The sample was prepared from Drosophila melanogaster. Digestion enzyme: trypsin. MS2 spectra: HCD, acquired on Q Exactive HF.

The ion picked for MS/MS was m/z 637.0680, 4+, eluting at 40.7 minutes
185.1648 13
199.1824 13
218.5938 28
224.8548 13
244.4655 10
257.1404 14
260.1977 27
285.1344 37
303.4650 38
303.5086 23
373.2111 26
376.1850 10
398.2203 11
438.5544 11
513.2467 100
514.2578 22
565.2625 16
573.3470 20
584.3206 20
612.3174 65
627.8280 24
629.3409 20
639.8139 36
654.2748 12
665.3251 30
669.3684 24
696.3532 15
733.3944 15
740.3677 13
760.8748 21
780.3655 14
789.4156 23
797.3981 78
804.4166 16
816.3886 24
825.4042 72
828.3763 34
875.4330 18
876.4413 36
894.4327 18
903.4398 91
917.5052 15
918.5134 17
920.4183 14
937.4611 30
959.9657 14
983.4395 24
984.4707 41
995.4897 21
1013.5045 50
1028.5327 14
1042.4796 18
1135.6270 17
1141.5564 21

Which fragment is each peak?
257.14 -> a2+; 260.20 -> y2+; 285.13 -> b2+; 376.19 -> FID internal; 398.22 -> b3+; 513.25 -> b4+; 584.32 -> a5+; 612.32 -> b5+; 639.81 -> y11++; 696.35 -> y12++; 740.37 -> b6+; 760.87 -> y13++; 780.37 -> b7-NH3+; 789.42 -> y7+; 797.40 -> b7+; 816.39 -> y14-H2O++; 825.40 -> y14++; 876.44 -> y8+; 894.43 -> y16-H2O++; 903.44 -> y16++; 995.49 -> y9-H2O+; 1013.50 -> y9+; 1141.56 -> y10+

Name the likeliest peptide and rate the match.
HFIDVQGVEELHQHSSEGQQLK
Estimated confidence: 0.99

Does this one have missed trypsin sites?
None were missed.

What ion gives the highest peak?
The signal at m/z 513.2467 is annotated b4+: the first 4 residues (HFID), charge 1+.